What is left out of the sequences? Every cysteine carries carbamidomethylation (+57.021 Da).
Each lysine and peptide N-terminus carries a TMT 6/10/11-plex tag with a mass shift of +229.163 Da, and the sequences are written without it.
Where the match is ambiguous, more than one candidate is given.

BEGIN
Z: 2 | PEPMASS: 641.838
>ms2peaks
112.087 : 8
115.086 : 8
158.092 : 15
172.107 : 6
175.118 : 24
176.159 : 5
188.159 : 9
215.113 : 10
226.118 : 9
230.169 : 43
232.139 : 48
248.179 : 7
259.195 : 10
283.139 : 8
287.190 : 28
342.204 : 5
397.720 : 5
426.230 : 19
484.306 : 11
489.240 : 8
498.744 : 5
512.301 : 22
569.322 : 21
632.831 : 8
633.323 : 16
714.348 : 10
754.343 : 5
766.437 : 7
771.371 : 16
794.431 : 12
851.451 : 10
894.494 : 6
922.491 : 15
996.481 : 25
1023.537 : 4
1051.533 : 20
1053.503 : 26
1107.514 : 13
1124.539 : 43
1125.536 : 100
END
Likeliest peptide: GPQGPQGAEGR
Confidence in the match: confident
PTMs: only the fixed ones
Calculated mass: 1281.6629 Da
Matched intensity: 63%
Cleavages seen: 8 of 10
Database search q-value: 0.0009
From protein: Fibrillar collagen NC1 domain-containing protein (NEMVEDRAFT_v1g205652, A7S288)
Position in protein: 407-417
Taxon: Nematostella vectensis
Termini: one end was not made by the enzyme
Order not fixed by the main ion series: P2-Q3, P5-Q6
Peak assignments:
112.087 → imm R-NH3
158.092 → y1-NH3
175.118 → y1
215.113 → y2-NH3
226.118 → int PQ
230.169 → intact tag
232.139 → y2
259.195 → a1
283.139 → int PQG
287.190 → b1
484.306 → a3
489.240 → y5
498.744 → y10(2+)
512.301 → b3
569.322 → b4
632.831 → precursor-H2O(2+)
633.323 → precursor-NH3(2+)
714.348 → y7
754.343 → y8-NH3
766.437 → a6
771.371 → y8
794.431 → b6
851.451 → b7
894.494 → a8
922.491 → b8
996.481 → y10
1023.537 → a9
1051.533 → b9

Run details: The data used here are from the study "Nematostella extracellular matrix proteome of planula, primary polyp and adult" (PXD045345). The analysed material came from Nematostella vectensis. The sample: material: decellularized mesoglea (extracellular matrix). The proteins had been digested by trypsin. Data acquired on Q Exactive.